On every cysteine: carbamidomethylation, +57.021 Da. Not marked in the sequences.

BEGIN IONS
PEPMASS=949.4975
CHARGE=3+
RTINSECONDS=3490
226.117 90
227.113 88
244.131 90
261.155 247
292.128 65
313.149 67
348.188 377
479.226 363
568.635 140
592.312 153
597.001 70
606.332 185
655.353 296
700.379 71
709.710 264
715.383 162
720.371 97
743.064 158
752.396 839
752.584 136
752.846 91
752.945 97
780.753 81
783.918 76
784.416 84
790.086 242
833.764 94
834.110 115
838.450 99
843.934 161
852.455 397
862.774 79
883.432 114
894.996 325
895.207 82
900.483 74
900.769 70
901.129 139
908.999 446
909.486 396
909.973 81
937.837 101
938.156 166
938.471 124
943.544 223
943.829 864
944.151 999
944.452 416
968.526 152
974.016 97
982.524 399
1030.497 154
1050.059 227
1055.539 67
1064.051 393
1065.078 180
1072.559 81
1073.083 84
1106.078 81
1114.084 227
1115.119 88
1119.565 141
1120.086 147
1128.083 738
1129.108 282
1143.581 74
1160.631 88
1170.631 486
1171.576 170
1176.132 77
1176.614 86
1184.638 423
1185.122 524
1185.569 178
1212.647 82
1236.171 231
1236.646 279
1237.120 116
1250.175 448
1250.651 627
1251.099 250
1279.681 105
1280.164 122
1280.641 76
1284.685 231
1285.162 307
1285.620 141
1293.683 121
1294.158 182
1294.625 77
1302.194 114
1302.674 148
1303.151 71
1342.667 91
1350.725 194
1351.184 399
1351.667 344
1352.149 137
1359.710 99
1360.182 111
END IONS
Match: SRVTFQLKAERSYHIFYQIMSNK
Est. probability: 99%
PTMs: none
Calculated mass: 2845.4698 Da
Error: +0.3 ppm
Share of listed intensity explained: 38%
Cleavages seen: 11 of 22
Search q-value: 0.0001
What each peak is:
b2-NH3: 227.11
y2-NH3: 244.13
y2: 261.16
y3: 348.19
y4: 479.23
y5: 592.31
y6: 720.37
b13++: 783.92
b13++ iso1: 784.42
y13++: 843.93
b14++: 852.46
y7: 883.43
b15-NH3++: 900.48
b15++: 909.00
b8-NH3: 943.54
prec-NH3+++: 943.83
b16-NH3++: 974.02
b16++: 982.52
y8: 1030.50
b17-NH3++: 1055.54
b17++: 1064.05
b18-NH3++: 1119.57
y18-NH3++: 1120.09
b18++: 1128.08
y9: 1143.58
b10: 1160.63
b19-NH3++: 1176.13
b19++: 1184.64
b20++: 1250.18
y10: 1280.64
b21-H2O++: 1284.69
b21-NH3++: 1285.16
b21++: 1293.68
y21++: 1302.19

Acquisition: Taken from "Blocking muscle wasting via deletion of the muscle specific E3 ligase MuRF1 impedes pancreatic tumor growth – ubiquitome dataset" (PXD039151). Organism: Mus musculus. The digest was prepared with trypsin. MS2 spectra: HCD, acquired on Orbitrap Fusion Lumos.